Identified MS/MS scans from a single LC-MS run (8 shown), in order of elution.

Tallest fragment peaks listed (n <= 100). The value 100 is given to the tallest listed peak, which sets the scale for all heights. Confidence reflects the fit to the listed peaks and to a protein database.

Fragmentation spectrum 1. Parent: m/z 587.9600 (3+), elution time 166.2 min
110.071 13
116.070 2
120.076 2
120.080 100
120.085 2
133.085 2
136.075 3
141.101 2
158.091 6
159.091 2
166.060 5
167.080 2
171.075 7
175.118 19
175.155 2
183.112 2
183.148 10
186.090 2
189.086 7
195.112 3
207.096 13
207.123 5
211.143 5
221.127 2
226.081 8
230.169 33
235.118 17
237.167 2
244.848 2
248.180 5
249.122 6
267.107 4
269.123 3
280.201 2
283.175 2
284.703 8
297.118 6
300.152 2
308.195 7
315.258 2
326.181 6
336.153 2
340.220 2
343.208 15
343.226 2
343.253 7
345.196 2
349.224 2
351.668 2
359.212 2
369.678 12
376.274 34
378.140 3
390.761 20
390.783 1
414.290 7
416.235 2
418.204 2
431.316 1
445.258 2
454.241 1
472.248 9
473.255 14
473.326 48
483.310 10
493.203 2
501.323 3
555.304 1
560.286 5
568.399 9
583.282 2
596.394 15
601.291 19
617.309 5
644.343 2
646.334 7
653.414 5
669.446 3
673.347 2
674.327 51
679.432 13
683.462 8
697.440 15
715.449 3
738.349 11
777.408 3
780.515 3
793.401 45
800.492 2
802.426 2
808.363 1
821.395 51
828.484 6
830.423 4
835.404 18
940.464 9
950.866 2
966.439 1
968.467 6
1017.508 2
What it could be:
1. (+229.16)-IAS(+79.97)ITMPHEEPAR with an M+1 precursor, strong
2. (+229.16)-IASIT(+79.97)MPHEEPAR with an M+1 precursor, very weak
Chemical formula: C70[13C]4H123N19[15N]O25PS | Theoretical neutral mass: 1759.8531 Da | Protein: Uncharacterized protein (CHLRE_12g486208v5, A0A2K3D2E8) | Location: 326-338 | Organism: Chlamydomonas reinhardtii | Order taken from the database: S3-T5, P11-A12
Fragment assignments (first sequence): {"110.071": "imm. H", "158.091": "y1-NH3", "175.118": "y1", "230.169": "intact tag", "315.258": "a1", "326.181": "y3-NH3", "343.208": "y3", "343.253": "b1", "369.678": "y6²⁺", "414.290": "b2", "418.204": "y7²⁺", "454.241": "y4-H2O", "472.248": "y4", "483.310": "b3-H3PO4", "493.203": "int PHEE", "583.282": "y5-H2O", "596.394": "b4-H3PO4", "601.291": "y5", "697.440": "b5-H3PO4", "738.349": "y6", "777.408": "b5-H2O", "828.484": "b6-H3PO4", "835.404": "y7", "966.439": "y8"}

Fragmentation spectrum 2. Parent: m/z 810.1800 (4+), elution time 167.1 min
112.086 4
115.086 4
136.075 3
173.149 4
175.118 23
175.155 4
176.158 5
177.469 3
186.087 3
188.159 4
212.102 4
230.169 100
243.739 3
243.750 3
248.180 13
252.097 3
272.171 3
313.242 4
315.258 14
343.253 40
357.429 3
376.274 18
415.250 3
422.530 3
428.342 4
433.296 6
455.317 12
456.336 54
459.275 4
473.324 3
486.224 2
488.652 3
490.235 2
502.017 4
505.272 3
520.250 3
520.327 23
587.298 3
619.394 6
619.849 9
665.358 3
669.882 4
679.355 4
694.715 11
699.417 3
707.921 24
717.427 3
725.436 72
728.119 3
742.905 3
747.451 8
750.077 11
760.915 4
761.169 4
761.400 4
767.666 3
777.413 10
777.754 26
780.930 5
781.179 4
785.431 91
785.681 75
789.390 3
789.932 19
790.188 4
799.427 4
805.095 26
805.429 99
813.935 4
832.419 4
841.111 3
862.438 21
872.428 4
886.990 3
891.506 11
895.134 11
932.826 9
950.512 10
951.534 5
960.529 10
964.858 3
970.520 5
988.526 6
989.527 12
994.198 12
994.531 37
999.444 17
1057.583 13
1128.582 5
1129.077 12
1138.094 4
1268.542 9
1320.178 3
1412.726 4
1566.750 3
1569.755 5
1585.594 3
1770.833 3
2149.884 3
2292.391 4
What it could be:
1. (+229.16)-LLPGDVREEGAGGGADK(+229.16)PS(+79.97)GSGAVSGK(+229.16) with an M+2 precursor, strong
Chemical formula: C126[13C]12H231N35[15N]3O48P | Theoretical neutral mass: 3234.6854 Da | Order taken from the database: P3-D5, V6-E9, G10-D16, K17-S19, G20-S21, G22-A23
Fragment assignments: {"112.086": "imm. R-NH3", "186.087": "int GAG", "230.169": "intact tag", "315.258": "a1", "343.253": "b1", "376.274": "y1", "428.342": "a2", "433.296": "y2", "456.336": "b2", "520.327": "y3", "619.394": "y4", "619.849": "b9²⁺", "707.921": "y11-H3PO4²⁺", "725.436": "b5", "747.451": "y6", "862.438": "b16²⁺", "891.506": "y8", "950.512": "y18-H3PO4²⁺", "960.529": "y9-H3PO4", "1057.583": "y10-H3PO4"}

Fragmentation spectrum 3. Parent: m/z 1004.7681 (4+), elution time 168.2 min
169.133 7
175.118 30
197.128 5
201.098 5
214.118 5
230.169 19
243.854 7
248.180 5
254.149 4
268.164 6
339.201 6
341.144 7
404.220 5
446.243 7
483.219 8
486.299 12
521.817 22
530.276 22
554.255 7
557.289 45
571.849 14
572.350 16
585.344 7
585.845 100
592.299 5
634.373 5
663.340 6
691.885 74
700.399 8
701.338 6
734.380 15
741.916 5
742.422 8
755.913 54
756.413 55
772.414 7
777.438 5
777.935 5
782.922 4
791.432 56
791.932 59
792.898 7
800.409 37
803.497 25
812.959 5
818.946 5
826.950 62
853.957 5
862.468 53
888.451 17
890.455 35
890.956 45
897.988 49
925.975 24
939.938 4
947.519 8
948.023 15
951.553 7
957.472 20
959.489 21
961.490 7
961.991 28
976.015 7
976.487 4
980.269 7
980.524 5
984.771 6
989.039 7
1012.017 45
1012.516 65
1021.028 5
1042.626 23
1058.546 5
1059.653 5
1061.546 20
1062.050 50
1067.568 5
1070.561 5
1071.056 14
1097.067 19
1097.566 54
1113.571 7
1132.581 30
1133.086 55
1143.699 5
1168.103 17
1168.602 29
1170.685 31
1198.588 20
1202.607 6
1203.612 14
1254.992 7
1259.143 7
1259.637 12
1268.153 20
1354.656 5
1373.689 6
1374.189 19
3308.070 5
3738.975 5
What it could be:
1. (+229.16)-SEK(+229.16)PAAQPDQAAAAVTAAPVAAAAADRPGS(+79.97)AASTASAR with an M+2 precursor, very strong
Chemical formula: C160[13C]8H280N49[15N]2O60P | Theoretical neutral mass: 4013.0373 Da | Protein: Globin (CHLRE_16g661300v5, A0A2K3CTJ6) | Location: 200-237 | Organism: Chlamydomonas reinhardtii | Order taken from the database: S1-E2, P4-A5, T16-S30, S33-T34, A35-A37
Fragment assignments: {"169.133": "int PV-CO", "175.118": "y1", "197.128": "int PV", "214.118": "int AAA", "230.169": "intact tag", "268.164": "int APV", "339.201": "int AAPV", "341.144": "int QPD", "404.220": "y4", "446.243": "b2", "483.219": "int PDQAA", "486.299": "b5²⁺", "521.817": "b6²⁺", "554.255": "int PDQAAA", "557.289": "y12-H3PO4²⁺", "585.845": "b7²⁺", "592.299": "y6", "634.373": "b8²⁺", "663.340": "y7", "691.885": "b9²⁺", "734.380": "y8", "755.913": "b10²⁺", "756.413": "b10²⁺+i", "782.922": "b11-NH3²⁺", "791.432": "b11²⁺", "791.932": "b11²⁺+i", "803.497": "b3", "826.950": "b12²⁺", "853.957": "b13-NH3²⁺", "862.468": "b13²⁺", "890.455": "y20-H3PO4²⁺", "890.956": "y20-H3PO4²⁺+i", "897.988": "b14²⁺", "925.975": "y21-H3PO4²⁺", "947.519": "b15²⁺", "948.023": "b15²⁺+i", "957.472": "y11-H3PO4", "961.490": "y22-H3PO4²⁺", "961.991": "y22-H3PO4²⁺+i", "989.039": "b16-H2O²⁺", "1012.017": "y23-H3PO4²⁺", "1012.516": "y23-H3PO4²⁺+i", "1042.626": "b6", "1061.546": "y24-H3PO4²⁺", "1062.050": "y24-H3PO4²⁺+i", "1097.067": "y25-H3PO4²⁺", "1097.566": "y25-H3PO4²⁺+i", "1113.571": "y12-H3PO4", "1132.581": "y26-H3PO4²⁺", "1133.086": "y26-H3PO4²⁺+i", "1168.103": "y27-H3PO4²⁺", "1168.602": "y27-H3PO4²⁺+i", "1170.685": "b7", "1203.612": "y28-H3PO4²⁺", "1373.689": "y31-H3PO4²⁺", "1374.189": "y31-H3PO4²⁺+i"}

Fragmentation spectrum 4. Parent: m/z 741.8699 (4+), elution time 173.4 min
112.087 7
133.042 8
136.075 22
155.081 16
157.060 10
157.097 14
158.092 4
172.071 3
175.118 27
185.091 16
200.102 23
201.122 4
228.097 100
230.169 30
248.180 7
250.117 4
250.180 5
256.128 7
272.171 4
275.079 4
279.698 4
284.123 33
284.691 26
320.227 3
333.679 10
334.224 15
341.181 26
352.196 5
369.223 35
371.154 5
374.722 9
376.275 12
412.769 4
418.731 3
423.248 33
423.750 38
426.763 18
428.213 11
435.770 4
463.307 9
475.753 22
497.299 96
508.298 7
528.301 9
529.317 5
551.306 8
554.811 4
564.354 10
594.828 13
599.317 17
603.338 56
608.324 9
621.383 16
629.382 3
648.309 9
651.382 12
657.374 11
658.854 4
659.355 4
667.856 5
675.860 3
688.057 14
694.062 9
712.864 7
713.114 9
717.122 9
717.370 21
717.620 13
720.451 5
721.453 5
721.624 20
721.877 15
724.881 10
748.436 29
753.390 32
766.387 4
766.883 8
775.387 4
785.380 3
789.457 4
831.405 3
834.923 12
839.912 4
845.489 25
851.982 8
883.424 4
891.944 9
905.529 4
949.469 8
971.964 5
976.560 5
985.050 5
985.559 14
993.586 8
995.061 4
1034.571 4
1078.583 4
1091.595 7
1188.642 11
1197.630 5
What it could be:
1. (+229.16)-LRS(+79.97)VANAC(+57.02)NYGNEPDAGQVLRPPR with an M+1 precursor, very strong
Chemical formula: C119[13C]4H201N39[15N]O41PS | Theoretical neutral mass: 2962.4436 Da | Protein: EFHB C-terminal EF-hand domain-containing protein (CHLRE_18g749947v5, A0A2K3CNK8) | Location: 329-352 | Organism: Chlamydomonas reinhardtii | Order taken from the database: L1-R2, V4-A5, A16-R21
Fragment assignments: {"112.087": "imm. R-NH3", "133.042": "imm. C(cam)", "136.075": "imm. Y", "158.092": "y1-NH3", "172.071": "int GN", "175.118": "y1", "230.169": "intact tag", "250.180": "b2²⁺", "272.171": "y2", "275.079": "int C(+57.02)N", "284.123": "int PDA", "284.691": "b3-H3PO4²⁺", "333.679": "b3²⁺", "334.224": "b4-H3PO4²⁺", "352.196": "y3-NH3", "369.223": "y3", "418.731": "b5²⁺", "426.763": "b6-H3PO4²⁺", "475.753": "b6²⁺", "497.299": "y9²⁺", "508.298": "y4-NH3", "554.811": "y10²⁺", "594.828": "y11-NH3²⁺", "599.317": "b9-H3PO4²⁺", "603.338": "y11²⁺", "621.383": "y5-NH3", "648.309": "b9²⁺", "658.854": "y12-H2O²⁺", "659.355": "y12-H2O²⁺+i", "667.856": "y12²⁺", "717.122": "p-H3PO4⁴⁺", "717.370": "p-H3PO4⁴⁺+i", "717.620": "p-H3PO4⁴⁺+2i", "720.451": "y6-NH3", "721.453": "y6-NH3+i", "724.881": "y13²⁺", "753.390": "y14²⁺", "766.387": "b12-H3PO4²⁺", "766.883": "b12-H3PO4²⁺+i", "834.923": "y15²⁺", "883.424": "y16-NH3²⁺", "891.944": "y16²⁺", "905.529": "y8-NH3", "971.964": "y17²⁺", "976.560": "y9-NH3", "993.586": "y9", "1091.595": "y10-NH3", "1188.642": "y11-NH3", "1197.630": "b9-H3PO4"}

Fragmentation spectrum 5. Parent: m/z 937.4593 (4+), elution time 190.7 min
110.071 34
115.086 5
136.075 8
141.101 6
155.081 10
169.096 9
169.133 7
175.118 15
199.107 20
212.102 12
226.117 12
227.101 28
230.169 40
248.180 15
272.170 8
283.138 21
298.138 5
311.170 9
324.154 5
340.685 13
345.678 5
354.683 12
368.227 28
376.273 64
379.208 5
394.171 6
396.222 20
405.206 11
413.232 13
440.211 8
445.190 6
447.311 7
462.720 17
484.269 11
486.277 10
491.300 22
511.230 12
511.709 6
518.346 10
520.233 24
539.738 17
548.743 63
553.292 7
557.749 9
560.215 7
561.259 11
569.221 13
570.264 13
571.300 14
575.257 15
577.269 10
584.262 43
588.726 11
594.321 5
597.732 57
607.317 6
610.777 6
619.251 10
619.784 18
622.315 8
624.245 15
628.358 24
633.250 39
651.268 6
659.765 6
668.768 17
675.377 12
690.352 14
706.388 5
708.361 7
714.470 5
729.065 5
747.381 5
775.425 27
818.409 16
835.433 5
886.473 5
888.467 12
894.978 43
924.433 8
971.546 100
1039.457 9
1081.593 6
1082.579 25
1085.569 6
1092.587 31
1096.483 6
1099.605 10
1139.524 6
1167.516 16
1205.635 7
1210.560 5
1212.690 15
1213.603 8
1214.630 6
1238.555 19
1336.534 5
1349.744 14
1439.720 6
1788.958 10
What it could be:
1. (+229.16)-GGS(+79.97)ASHTDDGAAPEPGAGLPNVEHLQPVFHDK(+229.16) with an M+1 precursor, very strong
Chemical formula: C154[13C]8H248N43[15N]2O55P | Theoretical neutral mass: 3744.7939 Da | Protein: Uncharacterized protein (CHLRE_04g224250v5, A0A2K3DUG8) | Location: 827-858 | Organism: Chlamydomonas reinhardtii | Order taken from the database: G1-D8, P13-E14, P15-L19, P20-E23, P27-V28
Fragment assignments: {"110.071": "imm. H", "141.101": "int AP-CO", "155.081": "int PG", "169.096": "int AP", "199.107": "int PE-CO", "212.102": "int PN", "226.117": "int QP", "227.101": "int PE", "230.169": "intact tag", "283.138": "int PGAG", "298.138": "int APE", "311.170": "int PNV", "324.154": "int PEP", "354.683": "b6-H3PO4²⁺", "376.273": "y1", "379.208": "y4-H2O²⁺", "396.222": "int PGAGL", "405.206": "b7-H3PO4²⁺", "413.232": "b3-H3PO4", "440.211": "int PNVE", "445.190": "b7-H2O²⁺", "462.720": "b8-H3PO4²⁺", "484.269": "b4-H3PO4", "486.277": "y6²⁺", "491.300": "y2", "511.709": "b8²⁺", "520.233": "b9-H3PO4²⁺", "548.743": "b10-H3PO4²⁺", "560.215": "b9-H2O²⁺", "569.221": "b9²⁺", "571.300": "b5-H3PO4", "577.269": "int PNVEH", "584.262": "b11-H3PO4²⁺", "588.726": "b10-H2O²⁺", "597.732": "b10²⁺", "619.784": "b12-H3PO4²⁺", "624.245": "b11-H2O²⁺", "628.358": "y3", "633.250": "b11²⁺", "651.268": "b5-H2O", "659.765": "b12-H2O²⁺", "668.768": "b12²⁺", "675.377": "y9²⁺", "690.352": "int PNVEHL", "708.361": "b6-H3PO4", "775.425": "y4", "886.473": "y13-NH3²⁺", "894.978": "y13²⁺", "924.433": "b8-H3PO4", "971.546": "y6", "1039.457": "b9-H3PO4", "1081.593": "y7-H2O", "1082.579": "y7-NH3", "1092.587": "y18²⁺", "1096.483": "b10-H3PO4", "1099.605": "y7", "1167.516": "b11-H3PO4", "1205.635": "y20²⁺", "1212.690": "y8", "1238.555": "b12-H3PO4", "1336.534": "b12", "1349.744": "y9", "1788.958": "y13"}

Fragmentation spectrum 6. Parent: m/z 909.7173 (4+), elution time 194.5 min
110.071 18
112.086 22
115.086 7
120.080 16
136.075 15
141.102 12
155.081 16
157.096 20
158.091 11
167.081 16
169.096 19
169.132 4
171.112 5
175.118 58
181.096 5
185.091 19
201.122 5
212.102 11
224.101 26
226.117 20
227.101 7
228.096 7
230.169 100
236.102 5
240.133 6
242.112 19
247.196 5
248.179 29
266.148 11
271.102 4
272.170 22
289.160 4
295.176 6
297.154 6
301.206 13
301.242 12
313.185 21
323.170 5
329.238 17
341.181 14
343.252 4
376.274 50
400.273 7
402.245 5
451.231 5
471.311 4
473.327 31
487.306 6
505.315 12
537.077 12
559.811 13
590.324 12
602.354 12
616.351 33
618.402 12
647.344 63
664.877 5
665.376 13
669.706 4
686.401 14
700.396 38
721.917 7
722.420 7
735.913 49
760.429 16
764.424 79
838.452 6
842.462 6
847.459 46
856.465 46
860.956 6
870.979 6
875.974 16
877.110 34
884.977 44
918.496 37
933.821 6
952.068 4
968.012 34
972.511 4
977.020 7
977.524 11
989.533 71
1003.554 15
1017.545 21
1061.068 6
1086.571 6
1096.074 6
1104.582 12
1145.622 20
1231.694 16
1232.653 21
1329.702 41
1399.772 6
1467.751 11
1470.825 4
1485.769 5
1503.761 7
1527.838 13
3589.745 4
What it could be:
1. (+229.16)-VASAGRPSYLPAAGPSGPS(+79.97)VSSPSGVAASLGSTLNR with an M+1 precursor, strong
Chemical formula: C150[13C]4H254N44[15N]O54P | Theoretical neutral mass: 3633.8355 Da | Protein: Uncharacterized protein (CHLRE_04g216000v5, A0A2K3DTQ6) | Location: 570-605 | Organism: Chlamydomonas reinhardtii | Order taken from the database: A4-Y9, P15-S16, P18-V20, G25-V26, S32-T33
Fragment assignments: {"112.086": "imm. R-NH3", "136.075": "imm. Y", "141.102": "int PA-CO", "155.081": "int GP", "157.096": "int GV", "158.091": "y1-NH3", "167.081": "int PS-H2O", "169.096": "int PA", "171.112": "int VA", "175.118": "y1", "185.091": "int PS", "201.122": "int SL", "224.101": "int GPS-H2O", "226.117": "int AGP", "230.169": "intact tag", "240.133": "int PAA", "242.112": "int GPS", "289.160": "y2", "297.154": "int PAAG", "301.242": "a1", "329.238": "b1", "341.181": "int PSGV", "400.273": "b2", "402.245": "y3", "487.306": "b3", "559.811": "b9²⁺", "590.324": "y5", "616.351": "b10²⁺", "647.344": "y6", "664.877": "b11²⁺", "665.376": "b11²⁺+i", "700.396": "b12²⁺", "735.913": "b13²⁺", "760.429": "y7", "764.424": "b14²⁺", "847.459": "y8", "856.465": "b16²⁺", "875.974": "b17-H2O²⁺", "884.977": "b17²⁺", "918.496": "y9", "968.012": "b19-H3PO4²⁺", "972.511": "y10-NH3", "989.533": "y10", "1017.545": "b20-H3PO4²⁺", "1061.068": "b21-H3PO4²⁺", "1104.582": "b22-H3PO4²⁺", "1145.622": "y12", "1231.694": "b10", "1232.653": "y13", "1329.702": "y14", "1399.772": "b12", "1470.825": "b13", "1485.769": "y16-H2O", "1503.761": "y16", "1527.838": "b14"}

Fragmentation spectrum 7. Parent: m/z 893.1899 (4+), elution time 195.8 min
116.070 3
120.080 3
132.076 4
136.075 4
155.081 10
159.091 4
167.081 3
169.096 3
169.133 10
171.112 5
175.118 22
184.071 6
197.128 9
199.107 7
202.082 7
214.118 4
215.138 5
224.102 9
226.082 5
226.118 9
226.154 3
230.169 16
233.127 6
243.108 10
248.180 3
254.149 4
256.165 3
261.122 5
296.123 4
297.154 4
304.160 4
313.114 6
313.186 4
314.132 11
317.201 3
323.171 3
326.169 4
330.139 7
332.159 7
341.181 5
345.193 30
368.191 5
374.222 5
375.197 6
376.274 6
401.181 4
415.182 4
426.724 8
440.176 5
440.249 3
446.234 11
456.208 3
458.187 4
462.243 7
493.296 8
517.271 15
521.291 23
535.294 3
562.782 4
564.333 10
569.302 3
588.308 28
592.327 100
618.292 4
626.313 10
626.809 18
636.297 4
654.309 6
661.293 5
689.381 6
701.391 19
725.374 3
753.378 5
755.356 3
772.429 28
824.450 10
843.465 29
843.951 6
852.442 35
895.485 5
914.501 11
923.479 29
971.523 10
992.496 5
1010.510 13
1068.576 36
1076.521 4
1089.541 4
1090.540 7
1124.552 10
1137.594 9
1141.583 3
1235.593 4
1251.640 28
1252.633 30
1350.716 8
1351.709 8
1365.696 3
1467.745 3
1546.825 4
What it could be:
1. (+229.16)-SGFAPYASNQITPTDSGPVVNS(+79.97)PGAAAIAAAAER with an M+2 precursor, very strong
Chemical formula: C149[13C]4H241N41[15N]O54P | Theoretical neutral mass: 3566.7245 Da | Protein: Ion transport domain-containing protein (CHLRE_02g112200v5, A0A2K3E314) | Location: 1514-1547 | Organism: Chlamydomonas reinhardtii | Order taken from the database: Q10-I11, T12-N21
Fragment assignments: {"120.080": "imm. F", "136.075": "imm. Y", "155.081": "int GP", "169.096": "int AP", "169.133": "int PV-CO", "171.112": "int TP-CO", "175.118": "y1", "184.071": "int SN-H2O", "197.128": "int PV", "199.107": "int TP", "202.082": "int SN", "214.118": "int VN", "215.138": "int IT", "226.118": "int PGA", "230.169": "intact tag", "233.127": "int PY-CO", "243.108": "int NQ", "254.149": "int GPV", "256.165": "int AAI", "261.122": "int PY", "296.123": "int PTD-H2O", "297.154": "int PGAA", "304.160": "y2", "313.186": "int VVN", "314.132": "int PTD", "317.201": "b1", "330.139": "int SNQ", "332.159": "int APY", "341.181": "int SGPV", "368.191": "int PGAAA", "374.222": "b2", "375.197": "y3", "415.182": "int TPTD", "440.249": "int QITP", "446.234": "y4", "458.187": "int PTDSG", "493.296": "a3", "517.271": "y5", "521.291": "b3", "564.333": "a4", "569.302": "y13-H3PO4²⁺", "588.308": "y6", "592.327": "b4", "618.292": "y13²⁺", "661.293": "int PYASNQ", "689.381": "b5", "701.391": "y7", "772.429": "y8", "824.450": "a6", "843.465": "y9", "852.442": "b6", "895.485": "a7", "914.501": "y10", "923.479": "b7", "971.523": "y11", "992.496": "b8-H2O", "1010.510": "b8", "1068.576": "y12", "1124.552": "b9", "1137.594": "y13-H3PO4", "1251.640": "y14-H3PO4", "1252.633": "y14-H3PO4+i", "1350.716": "y15-H3PO4", "1351.709": "y15-H3PO4+i", "1365.696": "b11", "1546.825": "y17-H3PO4"}

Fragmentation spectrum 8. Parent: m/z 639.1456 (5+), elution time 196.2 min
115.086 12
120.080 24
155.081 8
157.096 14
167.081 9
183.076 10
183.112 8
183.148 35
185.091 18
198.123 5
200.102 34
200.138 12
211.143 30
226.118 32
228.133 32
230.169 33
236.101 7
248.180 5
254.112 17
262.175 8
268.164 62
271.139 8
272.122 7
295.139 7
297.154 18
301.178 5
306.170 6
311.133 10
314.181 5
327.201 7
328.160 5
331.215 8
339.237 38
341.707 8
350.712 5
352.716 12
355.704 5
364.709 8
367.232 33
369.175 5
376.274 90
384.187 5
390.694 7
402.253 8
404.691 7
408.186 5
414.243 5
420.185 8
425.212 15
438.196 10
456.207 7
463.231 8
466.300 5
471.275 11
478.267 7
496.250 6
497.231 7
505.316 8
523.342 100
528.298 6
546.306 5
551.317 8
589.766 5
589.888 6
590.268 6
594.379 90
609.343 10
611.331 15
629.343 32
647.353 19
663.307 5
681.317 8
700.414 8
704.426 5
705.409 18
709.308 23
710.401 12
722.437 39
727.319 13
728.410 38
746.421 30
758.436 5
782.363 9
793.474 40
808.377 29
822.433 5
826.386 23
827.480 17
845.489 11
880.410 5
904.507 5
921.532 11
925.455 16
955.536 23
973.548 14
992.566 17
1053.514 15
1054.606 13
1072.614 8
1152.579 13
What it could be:
1. (+229.16)-TAS(+79.97)GTVVQVPLGVPSPSSPQAQAQAFK(+229.16) with an M+1 precursor, strong
Chemical formula: C133[13C]8H231N34[15N]2O45P | Theoretical neutral mass: 3189.6841 Da | Protein: EF-hand domain-containing protein (CHLRE_12g505250v5, A8IJV3) | Location: 231-257 | Organism: Chlamydomonas reinhardtii | Order taken from the database: S3-T5, P10-S18, P19-Q20
Fragment assignments: {"120.080": "imm. F", "157.096": "int GV", "167.081": "int PS-H2O", "183.148": "int PL-CO", "185.091": "int PS", "198.123": "int PQ-CO", "200.102": "int QA", "200.138": "int VQ-CO", "211.143": "int PL", "226.118": "int PQ", "228.133": "int VQ", "230.169": "intact tag", "254.112": "int SPS-H2O", "262.175": "y2²⁺", "268.164": "int PLG", "271.139": "int AQA", "272.122": "int SPS", "297.154": "int PQA", "327.201": "int VVQ", "328.160": "int QAQ", "331.215": "b1", "367.232": "int VPLG", "369.175": "int PSPS", "376.274": "y1", "384.187": "int SPQA", "402.253": "b2", "425.212": "int PQAQ", "456.207": "int PSPSS", "471.275": "b3-H3PO4", "496.250": "int PQAQA", "497.231": "int PSSPQ", "523.342": "y2", "528.298": "b4-H3PO4", "551.317": "int PLGVPS", "594.379": "y3", "609.343": "y9²⁺", "629.343": "b5-H3PO4", "704.426": "y4-H2O", "705.409": "y4-NH3", "709.308": "b5-H2O", "722.437": "y4", "727.319": "b5", "728.410": "b6-H3PO4", "793.474": "y5", "808.377": "b6-H2O", "826.386": "b6", "827.480": "b7-H3PO4", "904.507": "y6-NH3", "921.532": "y6", "925.455": "b7", "955.536": "b8-H3PO4", "992.566": "y7", "1053.514": "b8", "1054.606": "b9-H3PO4", "1152.579": "b9"}

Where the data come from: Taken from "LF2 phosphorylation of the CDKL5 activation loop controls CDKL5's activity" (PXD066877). Species: Chlamydomonas reinhardtii. Experimental condition: method: TMT 6-plex, Q Exactive Plus. Digestion protease: trypsin. The fragments were produced by HCD.